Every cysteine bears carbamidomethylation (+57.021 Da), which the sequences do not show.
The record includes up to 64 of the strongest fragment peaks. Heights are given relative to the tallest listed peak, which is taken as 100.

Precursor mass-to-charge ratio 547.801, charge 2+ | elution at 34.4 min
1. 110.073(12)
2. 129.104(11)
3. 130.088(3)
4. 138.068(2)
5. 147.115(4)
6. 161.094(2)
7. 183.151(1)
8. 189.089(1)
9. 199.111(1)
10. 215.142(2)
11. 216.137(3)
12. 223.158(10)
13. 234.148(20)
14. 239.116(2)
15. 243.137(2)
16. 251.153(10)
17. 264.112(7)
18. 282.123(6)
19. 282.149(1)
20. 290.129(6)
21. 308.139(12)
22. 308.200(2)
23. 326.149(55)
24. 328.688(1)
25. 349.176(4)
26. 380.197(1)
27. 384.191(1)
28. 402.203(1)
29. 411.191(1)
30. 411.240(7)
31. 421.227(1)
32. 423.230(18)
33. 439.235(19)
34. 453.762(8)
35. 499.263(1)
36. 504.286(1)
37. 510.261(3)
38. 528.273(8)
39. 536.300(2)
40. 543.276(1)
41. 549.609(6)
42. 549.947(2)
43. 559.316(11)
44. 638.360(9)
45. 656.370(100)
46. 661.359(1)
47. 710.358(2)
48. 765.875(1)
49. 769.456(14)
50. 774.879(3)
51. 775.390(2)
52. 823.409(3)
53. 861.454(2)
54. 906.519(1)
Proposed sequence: STHIPPLDSK - 0.99
Formula: C48H79N13O16
Matched intensity: 84%
Observed mass: 1093.587 Da
Order taken from the database: P6-L7
Assigned peaks:
1. 110.073(12) "immonium H"
2. 129.104(11) "y1-H2O"
3. 130.088(3) "y1-NH3"
4. 138.068(2) "none"
5. 147.115(4) "y1"
6. 161.094(2) "a2"
7. 183.151(1) "none"
8. 189.089(1) "b2"
9. 199.111(1) "none"
10. 215.142(2) "none"
11. 216.137(3) "y2-H2O"
12. 223.158(10) "int(HI-CO)"
13. 234.148(20) "y2"
14. 239.116(2) "int(TH)"
15. 243.137(2) "none"
16. 251.153(10) "int(HI)"
17. 264.112(7) "none"
18. 282.123(6) "none"
19. 282.149(1) "none"
20. 290.129(6) "none"
21. 308.139(12) "b3-H2O"
22. 308.200(2) "int(IPP)"
23. 326.149(55) "b3"
24. 328.688(1) "y6(2+)"
25. 349.176(4) "y3"
26. 380.197(1) "none"
27. 384.191(1) "none"
28. 402.203(1) "none"
29. 411.191(1) "none"
30. 411.240(7) "a4"
31. 421.227(1) "b4-H2O"
32. 423.230(18) "int(PPLD)"
33. 439.235(19) "b4"
34. 453.762(8) "y8(2+)"
35. 499.263(1) "none"
36. 504.286(1) "y9(2+)"
37. 510.261(3) "int(PPLDS)"
38. 528.273(8) "none"
39. 536.300(2) "none"
40. 543.276(1) "none"
41. 549.609(6) "none"
42. 549.947(2) "none"
43. 559.316(11) "y5"
44. 638.360(9) "y6-H2O"
45. 656.370(100) "y6"
46. 661.359(1) "none"
47. 710.358(2) "none"
48. 765.875(1) "none"
49. 769.456(14) "y7"
50. 774.879(3) "none"
51. 775.390(2) "none"
52. 823.409(3) "none"
53. 861.454(2) "b8"
54. 906.519(1) "y8"

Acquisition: This one is from Homo sapiens. The fragments were produced by HCD.